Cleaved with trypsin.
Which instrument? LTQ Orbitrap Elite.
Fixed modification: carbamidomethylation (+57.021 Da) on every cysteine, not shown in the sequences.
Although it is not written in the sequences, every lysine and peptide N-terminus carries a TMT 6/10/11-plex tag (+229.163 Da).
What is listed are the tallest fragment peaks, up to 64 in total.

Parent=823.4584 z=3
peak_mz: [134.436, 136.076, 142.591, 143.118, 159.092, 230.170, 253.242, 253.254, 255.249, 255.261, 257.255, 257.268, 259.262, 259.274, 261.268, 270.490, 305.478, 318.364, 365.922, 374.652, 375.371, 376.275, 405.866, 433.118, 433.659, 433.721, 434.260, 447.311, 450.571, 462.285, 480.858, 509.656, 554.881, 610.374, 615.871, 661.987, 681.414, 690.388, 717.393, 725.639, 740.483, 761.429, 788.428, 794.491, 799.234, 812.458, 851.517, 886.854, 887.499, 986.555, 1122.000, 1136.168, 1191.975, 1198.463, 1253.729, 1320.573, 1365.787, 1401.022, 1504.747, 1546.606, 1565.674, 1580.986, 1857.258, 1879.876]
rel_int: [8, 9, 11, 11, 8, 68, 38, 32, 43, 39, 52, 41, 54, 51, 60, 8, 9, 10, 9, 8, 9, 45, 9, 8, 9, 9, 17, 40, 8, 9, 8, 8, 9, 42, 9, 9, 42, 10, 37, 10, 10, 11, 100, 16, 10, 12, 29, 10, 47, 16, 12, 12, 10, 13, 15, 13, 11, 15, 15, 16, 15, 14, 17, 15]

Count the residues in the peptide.
The peptide has 20 residues.

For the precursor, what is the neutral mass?
M = (m/z − 1.00728) × 3 = 2467.353 Da.

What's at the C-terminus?
Lysine, written K.

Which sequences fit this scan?
  FGPWAVVTGSSEGIGLAYAK - 0.99

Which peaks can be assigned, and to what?
mz,ion
136.08,imm. Y
159.09,imm. W
230.17,intact tag
376.28,y1+
434.26,b2+
447.31,y2+
610.37,y3+
681.41,y4+
717.39,b4+
788.43,b5+
794.49,y5+
851.52,y6+
887.50,b6+
986.56,b7+
1504.75,b13+